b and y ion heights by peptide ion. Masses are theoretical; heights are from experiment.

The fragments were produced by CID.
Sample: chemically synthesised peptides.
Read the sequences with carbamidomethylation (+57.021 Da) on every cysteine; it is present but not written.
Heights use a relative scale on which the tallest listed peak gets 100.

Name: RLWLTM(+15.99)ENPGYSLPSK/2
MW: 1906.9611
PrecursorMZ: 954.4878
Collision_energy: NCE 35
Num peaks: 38
270.192 1 b2
331.198 29 y3
424.729 1 y8^2+
444.282 7 y4
456.272 2 b3
481.751 1 y9^2+
531.314 12 y5
546.272 1 y10^2+
569.356 6 b4
579.292 2 b9^2+
607.803 7 b10^2+
670.314 6 y12^2+
670.404 6 b5
689.335 6 b11^2+
694.377 6 y6
732.851 7 b12^2+
751.398 6 y7
789.393 7 b13^2+
817.439 8 b6
837.919 8 b14^2+
848.451 39 y8
881.435 14 b15^2+
946.482 46 b7
962.494 5 y9
1060.524 48 b8
1091.537 5 y10
1157.577 7 b9
1214.599 11 b10
1238.572 3 y11
1339.620 5 y12
1377.662 20 b11
1452.704 1 y13
1464.694 15 b12
1577.778 100 b13
1638.783 2 y14
1674.831 1 b14
1751.867 1 y15
1761.863 4 b15

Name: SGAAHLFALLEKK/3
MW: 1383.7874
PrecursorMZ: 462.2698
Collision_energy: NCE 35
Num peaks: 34
138.108 1 y2^2+
145.061 7 b2
147.113 3 y1
212.601 1 b5^2+
216.098 8 b3
259.171 6 y4^2+
269.143 2 b6^2+
275.208 22 y2
287.135 2 b4
315.713 12 y5^2+
351.231 4 y6^2+
378.195 3 b8^2+
404.250 15 y3
424.194 7 b5
434.737 11 b9^2+
481.308 6 y8^2+
491.279 5 b10^2+
517.334 33 y4
537.278 8 b6
549.837 28 y9^2+
555.801 10 b11^2+
585.356 32 y10^2+
619.848 1 b12^2+
620.874 100 y11^2+
630.419 14 y5
649.385 58 y12^2+
684.346 5 b7
701.456 8 y6
755.383 22 b8
848.524 4 y7
868.468 14 b9
961.608 2 y8
981.552 2 b10
1110.594 2 b11

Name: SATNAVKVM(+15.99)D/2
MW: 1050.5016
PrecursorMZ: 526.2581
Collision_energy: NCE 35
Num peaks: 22
159.076 2 b2
260.124 9 b3
281.080 18 y2
304.160 1 y5^2+
339.678 2 y6^2+
374.167 6 b4
380.149 20 y3
386.222 3 b8^2+
396.700 3 y7^2+
445.204 48 b5
447.223 97 y8^2+
459.739 58 b9^2+
508.244 100 y4
544.273 28 b6
607.312 100 y5
672.367 8 b7
678.349 33 y6
771.436 28 b8
792.392 28 y7
893.440 11 y8
918.471 3 b9
964.477 1 y9

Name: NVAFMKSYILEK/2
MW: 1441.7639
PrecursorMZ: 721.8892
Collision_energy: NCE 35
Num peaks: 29
214.119 8 b2
276.155 5 y2
285.156 15 b3
346.183 1 b6^2+
389.239 12 y3
432.224 8 b4
440.761 2 y7^2+
471.231 2 b8^2+
502.324 5 y4
506.281 4 y8^2+
563.265 10 b5
579.815 19 y9^2+
584.315 2 b10^2+
615.334 100 y10^2+
648.836 4 b11^2+
664.868 24 y11^2+
665.387 24 y5
691.360 22 b6
752.419 34 y6
778.392 5 b7
880.514 31 y7
941.455 6 b8
1011.554 36 y8
1054.539 19 b9
1158.623 37 y9
1167.623 16 b10
1229.660 42 y10
1296.666 14 b11
1328.728 1 y11

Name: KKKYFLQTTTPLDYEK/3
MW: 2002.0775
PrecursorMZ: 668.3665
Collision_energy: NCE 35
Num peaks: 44
220.113 1 y3^2+
257.197 2 b2
276.155 2 y2
334.169 1 y5^2+
348.216 1 b5^2+
382.695 12 y6^2+
385.292 2 b3
404.758 6 b6^2+
433.219 4 y7^2+
439.219 17 y3
468.787 18 b7^2+
483.743 1 y8^2+
519.311 16 b8^2+
534.266 2 y9^2+
548.355 5 b4
554.246 7 y4
569.835 18 b9^2+
598.296 9 y10^2+
620.358 67 b10^2+
654.838 2 y11^2+
667.330 1 y5
695.424 5 b5
725.427 5 b12^2+
728.372 1 y12^2+
764.383 100 y6
782.940 29 b13^2+
808.508 16 b6
809.904 8 y13^2+
864.472 4 b14^2+
865.430 56 y7
873.951 18 y14^2+
928.993 36 b15^2+
936.567 8 b7
937.999 62 y15^2+
966.478 35 y8
1037.614 3 b8
1067.526 32 y9
1138.662 2 b9
1195.584 3 y10
1239.710 2 b10
1308.668 1 y11
1336.762 1 b11
1455.737 1 y12
1618.800 1 y13

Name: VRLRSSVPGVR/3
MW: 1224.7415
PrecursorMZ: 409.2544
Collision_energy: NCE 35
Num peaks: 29
166.108 1 y3^2+
175.119 44 y1
185.134 2 b3^2+
214.634 30 y4^2+
256.177 7 b2
263.185 22 b4^2+
264.169 1 y5^2+
274.187 4 y2
306.701 6 b5^2+
307.685 4 y6^2+
331.209 18 y3
350.217 19 b6^2+
369.261 9 b3
399.751 53 b7^2+
428.262 100 y4
429.251 26 y8^2+
448.277 4 b8^2+
476.788 54 b9^2+
485.793 51 y9^2+
525.362 3 b4
526.322 43 b10^2+
527.330 38 y5
563.844 2 y10^2+
612.394 2 b5
614.362 10 y6
699.426 1 b6
701.394 7 y7
798.494 1 b7
952.569 2 b9

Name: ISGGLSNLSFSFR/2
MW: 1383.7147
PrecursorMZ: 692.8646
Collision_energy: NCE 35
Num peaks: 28
201.123 2 b2
258.145 1 b3
315.166 14 b4
322.187 8 y2
378.706 1 y6^2+
409.219 38 y3
428.250 13 b5
479.243 2 y8^2+
515.282 3 b6
535.785 2 y9^2+
556.288 38 y4
564.296 1 y10^2+
592.807 43 y11^2+
629.325 10 b7
636.323 17 y12^2+
643.320 100 y5
742.409 18 b8
756.404 34 y6
829.441 7 b9
870.447 40 y7
957.479 100 y8
976.510 11 b10
1063.542 3 b11
1070.563 17 y9
1127.584 7 y10
1184.606 27 y11
1210.610 3 b12
1271.638 5 y12

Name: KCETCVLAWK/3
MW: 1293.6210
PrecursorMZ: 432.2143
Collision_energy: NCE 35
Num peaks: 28
145.070 1 b2^2+
147.113 10 y1
202.618 1 y3^2+
209.591 1 b3^2+
259.160 29 y4^2+
260.115 5 b4^2+
289.133 1 b2
308.694 14 y5^2+
333.192 8 y2
340.131 21 b5^2+
388.710 10 y6^2+
389.665 60 b6^2+
404.229 91 y3
418.175 14 b3
439.234 2 y7^2+
446.207 34 b7^2+
481.725 10 b8^2+
517.313 100 y4
519.223 12 b4
574.765 6 b9^2+
583.770 5 y9^2+
616.382 25 y5
679.254 30 b5
776.412 1 y6
778.322 21 b6
877.460 1 y7
891.406 1 b7
962.443 1 b8

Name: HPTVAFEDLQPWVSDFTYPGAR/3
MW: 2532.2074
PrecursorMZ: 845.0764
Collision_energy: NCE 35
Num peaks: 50
246.156 1 y2
282.150 2 y5^2+
336.167 2 b3
391.695 1 b7^2+
400.230 36 y4
406.208 1 y7^2+
435.235 1 b4
449.209 1 b8^2+
463.722 1 y8^2+
505.751 6 b9^2+
506.272 4 b5
507.238 2 y9^2+
556.772 4 y10^2+
563.294 39 y5
569.780 4 b10^2+
618.306 4 b11^2+
649.812 3 y11^2+
653.341 4 b6
664.341 10 y6
698.338 68 y12^2+
711.346 15 b12^2+
760.880 66 b13^2+
762.367 11 y13^2+
782.383 7 b7
804.396 21 b14^2+
811.410 18 y7
818.910 12 y14^2+
861.910 3 b15^2+
897.410 11 b8
926.437 13 y8
935.444 24 b16^2+
940.944 1 y16^2+
985.968 25 b17^2+
1010.494 7 b9
1013.469 45 y9
1014.479 25 y17^2+
1067.500 100 b18^2+
1099.531 3 y19^2+
1112.537 7 y10
1116.026 3 b19^2+
1138.553 33 b10
1144.537 3 b20^2+
1150.055 1 y20^2+
1180.055 2 b21^2+
1235.605 1 b11
1298.616 3 y11
1395.669 11 y12
1421.685 2 b12
1520.753 1 b13
1751.839 1 y15

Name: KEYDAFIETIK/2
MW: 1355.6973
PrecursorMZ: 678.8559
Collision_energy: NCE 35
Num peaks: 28
258.145 6 b2
260.197 4 y2
302.189 1 y5^2+
304.140 1 b5^2+
361.245 15 y3
377.674 1 b6^2+
411.242 1 y7^2+
421.208 7 b3
434.216 1 b7^2+
490.287 18 y4
498.737 1 b8^2+
536.235 33 b4
549.261 5 b9^2+
550.287 1 y9^2+
603.371 17 y5
605.803 5 b10^2+
607.272 9 b5
614.808 3 y10^2+
750.440 28 y6
754.341 11 b6
821.477 64 y7
867.425 16 b7
936.504 33 y8
996.467 21 b8
1097.515 14 b9
1099.567 99 y9
1210.599 27 b10
1228.610 100 y10

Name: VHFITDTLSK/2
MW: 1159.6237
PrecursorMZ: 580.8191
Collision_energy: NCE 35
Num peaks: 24
234.145 2 y2
237.135 39 b2
282.155 1 y5^2+
299.671 1 b5^2+
347.229 1 y3
357.184 1 b6^2+
384.203 25 b3
389.221 1 y7^2+
448.277 11 y4
462.755 1 y8^2+
464.250 1 b8^2+
497.287 5 b4
507.766 1 b9^2+
531.285 44 y9^2+
563.304 13 y5
598.335 1 b5
664.351 14 y6
713.362 7 b6
777.435 28 y7
814.409 1 b7
924.504 100 y8
927.493 2 b8
1014.525 2 b9
1061.563 1 y9

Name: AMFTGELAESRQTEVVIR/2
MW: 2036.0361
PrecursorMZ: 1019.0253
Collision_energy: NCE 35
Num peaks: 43
288.203 2 y2
350.153 4 b3
387.271 14 y3
451.201 4 b4
486.340 50 y4
508.222 4 b5
544.315 53 y9^2+
597.285 6 b11^2+
615.382 14 y5
637.265 6 b6
644.354 19 y11^2+
661.314 25 b12^2+
700.896 92 y12^2+
711.838 8 b13^2+
716.430 22 y6
750.349 8 b7
765.418 9 y13^2+
776.359 90 b14^2+
793.928 19 y14^2+
821.386 8 b8
844.452 50 y15^2+
844.489 50 y7
875.427 16 b16^2+
931.969 12 b17^2+
950.429 15 b9
983.507 24 y17^2+
1000.590 100 y8
1037.461 4 b10
1087.622 47 y9
1193.562 20 b11
1216.664 4 y10
1287.702 3 y11
1321.620 9 b12
1400.786 2 y12
1422.668 7 b13
1529.828 1 y13
1551.711 70 b14
1586.850 8 y14
1650.779 27 b15
1687.897 1 y15
1749.848 20 b16
1834.966 16 y16
1862.932 53 b17